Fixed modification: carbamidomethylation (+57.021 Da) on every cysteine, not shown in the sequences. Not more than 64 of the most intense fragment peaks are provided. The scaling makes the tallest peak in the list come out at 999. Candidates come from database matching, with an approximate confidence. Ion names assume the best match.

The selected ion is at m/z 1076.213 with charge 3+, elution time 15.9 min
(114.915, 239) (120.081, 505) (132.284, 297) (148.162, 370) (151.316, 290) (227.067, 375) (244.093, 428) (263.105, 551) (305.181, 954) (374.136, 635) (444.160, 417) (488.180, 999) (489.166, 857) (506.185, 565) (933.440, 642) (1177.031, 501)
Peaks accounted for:
y3+: 305.181
b2+: 244.093
b4+: 506.185
b2-NH3+: 227.067
b3-NH3+: 374.136
b4-H2O+: 488.180
b4-NH3+: 489.166
b21-NH3++: 1177.031
imm F: 120.081
Assignment: QDFDVPTSHLIGAHGYCTQELVNLLLTGK 60%
Precursor neutral mass: 3225.617 Da

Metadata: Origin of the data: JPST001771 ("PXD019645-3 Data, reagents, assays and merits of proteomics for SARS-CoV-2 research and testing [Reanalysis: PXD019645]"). Conditions of this sample: material: cells. The proteins were cleaved with trypsin. MS instrument: Orbitrap Fusion Lumos.